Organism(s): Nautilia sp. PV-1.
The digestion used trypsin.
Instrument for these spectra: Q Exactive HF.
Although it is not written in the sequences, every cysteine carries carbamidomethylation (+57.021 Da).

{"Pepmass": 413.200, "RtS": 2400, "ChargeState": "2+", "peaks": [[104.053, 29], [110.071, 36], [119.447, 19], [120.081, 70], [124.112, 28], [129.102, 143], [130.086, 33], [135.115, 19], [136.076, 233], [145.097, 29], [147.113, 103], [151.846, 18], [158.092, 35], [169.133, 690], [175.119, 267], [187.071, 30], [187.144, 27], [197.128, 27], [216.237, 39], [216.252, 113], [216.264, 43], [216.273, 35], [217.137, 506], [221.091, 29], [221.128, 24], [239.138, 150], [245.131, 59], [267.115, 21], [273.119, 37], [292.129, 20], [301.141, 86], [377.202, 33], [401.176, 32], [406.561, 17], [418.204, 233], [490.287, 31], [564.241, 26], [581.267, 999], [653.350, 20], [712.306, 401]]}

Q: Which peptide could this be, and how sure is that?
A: IMYGADR (confidence 0.95)

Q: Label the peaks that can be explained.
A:
| m/z | ion |
|---|---|
| 581.267 | y5 |
| 217.137 | a2 |
| 712.306 | y6 |
| 175.119 | y1 |
| 136.076 | imm(Y) |
| 418.204 | y4 |
| 245.131 | b2 |
| 273.119 | y2-NH3 |
| 158.092 | y1-NH3 |
| 401.176 | y4-NH3 |
| 187.071 | int. AD |
| 221.091 | int. YG |
| 104.053 | imm(M) |
| 564.241 | y5-NH3 |
| 292.129 | int. YGA |

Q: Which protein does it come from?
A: Periplasmic nitrate reductase (napA, B9L8L4, Nautilia profundicola), residues 91 to 97.

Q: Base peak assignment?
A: m/z 581.267 is labelled y5, which refers to the last 5 residues (YGADR), charge 1+.